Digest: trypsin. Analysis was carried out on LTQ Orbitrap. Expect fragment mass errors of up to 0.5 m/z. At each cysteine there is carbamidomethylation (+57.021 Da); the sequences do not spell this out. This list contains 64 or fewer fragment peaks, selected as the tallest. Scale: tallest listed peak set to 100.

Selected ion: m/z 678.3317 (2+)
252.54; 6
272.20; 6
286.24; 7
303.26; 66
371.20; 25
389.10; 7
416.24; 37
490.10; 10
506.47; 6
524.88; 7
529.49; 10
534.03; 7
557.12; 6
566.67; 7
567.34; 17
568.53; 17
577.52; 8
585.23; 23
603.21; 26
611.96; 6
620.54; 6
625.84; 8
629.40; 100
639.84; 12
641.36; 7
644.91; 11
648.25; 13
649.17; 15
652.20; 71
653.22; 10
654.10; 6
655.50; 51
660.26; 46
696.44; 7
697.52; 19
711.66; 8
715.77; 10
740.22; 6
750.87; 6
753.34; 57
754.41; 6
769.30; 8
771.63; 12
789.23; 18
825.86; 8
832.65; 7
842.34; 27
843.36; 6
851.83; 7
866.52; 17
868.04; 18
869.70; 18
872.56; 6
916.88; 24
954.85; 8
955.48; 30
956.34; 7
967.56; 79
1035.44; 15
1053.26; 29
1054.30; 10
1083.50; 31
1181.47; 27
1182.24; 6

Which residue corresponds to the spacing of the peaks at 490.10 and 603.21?
The separation is 113.11, consistent with leucine or isoleucine (L/I) at residue mass 113.08.

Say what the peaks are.
mz,ion
303.26,y2
416.24,y3
529.49,y4
696.44,y5
753.34,y6
866.52,y7
967.56,y8
534.03,y9^2
577.52,y10^2
389.10,b4
490.10,b5
603.21,b6
660.26,b7
1053.26,b10
1181.47,b11
286.24,y2-NH3
655.50,y6-H3PO4
272.20,b3-H2O
371.20,b4-H2O
585.23,b6-H2O
842.34,b9-H3PO4
955.48,b10-H3PO4
1035.44,b10-H2O
1083.50,b11-H3PO4
629.40,parent-H3PO4^2
754.41,y6 13C
843.36,b9-H3PO4 13C
956.34,b10-H3PO4 13C
1054.30,b10 13C

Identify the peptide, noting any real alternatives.
DSSVTLGS[+79.9663]LLQR
Probability: 0.99
Also possible: none

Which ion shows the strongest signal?
The ion at m/z 629.40 is parent-H3PO4^2, corresponding to the whole peptide after loss of phosphoric acid.